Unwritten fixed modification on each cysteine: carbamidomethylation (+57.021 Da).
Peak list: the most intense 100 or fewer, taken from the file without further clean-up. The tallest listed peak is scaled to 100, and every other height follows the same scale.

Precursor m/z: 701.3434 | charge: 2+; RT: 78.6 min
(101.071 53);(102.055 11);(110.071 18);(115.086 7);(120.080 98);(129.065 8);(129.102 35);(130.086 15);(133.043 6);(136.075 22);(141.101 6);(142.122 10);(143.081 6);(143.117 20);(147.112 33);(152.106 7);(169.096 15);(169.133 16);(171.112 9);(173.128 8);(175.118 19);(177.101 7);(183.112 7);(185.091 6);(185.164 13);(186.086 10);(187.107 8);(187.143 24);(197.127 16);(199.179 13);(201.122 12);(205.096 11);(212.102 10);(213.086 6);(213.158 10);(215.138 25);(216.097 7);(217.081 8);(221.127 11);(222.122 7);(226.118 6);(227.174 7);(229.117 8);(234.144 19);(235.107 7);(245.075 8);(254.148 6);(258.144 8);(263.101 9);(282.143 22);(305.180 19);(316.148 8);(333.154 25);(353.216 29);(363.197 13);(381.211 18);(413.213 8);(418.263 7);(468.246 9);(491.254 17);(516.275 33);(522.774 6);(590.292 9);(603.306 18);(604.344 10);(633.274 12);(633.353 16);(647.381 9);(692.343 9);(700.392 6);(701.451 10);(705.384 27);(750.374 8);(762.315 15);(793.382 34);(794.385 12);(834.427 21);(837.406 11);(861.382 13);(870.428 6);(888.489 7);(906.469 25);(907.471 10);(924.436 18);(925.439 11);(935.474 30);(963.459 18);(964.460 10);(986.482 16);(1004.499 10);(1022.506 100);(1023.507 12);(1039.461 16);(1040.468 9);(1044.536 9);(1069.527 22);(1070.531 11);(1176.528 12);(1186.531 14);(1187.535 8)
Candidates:
1) FGQYLCSQLASK: secure
Modifications: only the fixed ones
Formula: C62H96N16O19S
Precursor mass error: -2.6 ppm
Share of listed intensity explained: 32%
Backbone bonds with an ion: 9 of 11
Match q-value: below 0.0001
Protein: Conserved oligomeric Golgi complex subunit 4 (COG4, A0A671UC72)
Position in protein: 227-238
Neutral mass: 1400.672 Da
Order taken from the database: F1-G2, S7-Q8
Fragment annotation: 147.112 is y(1), 234.144 is y(2), 305.180 is y(3), 418.263 is y(4), 633.353 is y(6), 793.382 is y(7), 906.469 is y(8), 1069.527 is y(9), 205.096 is b(2), 333.154 is b(3), 129.102 is y(1)-H2O, 130.086 is y(1)-NH3, 590.292 is y(10)-H2O(2+), 177.101 is a(2), 101.071 is imm. Q, 120.080 is imm. F, 133.043 is imm. C(cam), 136.075 is imm. Y, 794.385 is y(7) 13C, 907.471 is y(8) 13C, 1070.531 is y(9) 13C

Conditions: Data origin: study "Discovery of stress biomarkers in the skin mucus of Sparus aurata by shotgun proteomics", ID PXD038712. The origin of the sample is Sparus aurata. Recorded for this sample: material: skin mucus; treatment: hypoxia. The enzyme used for digestion was trypsin. The peptides were measured on Q Exactive.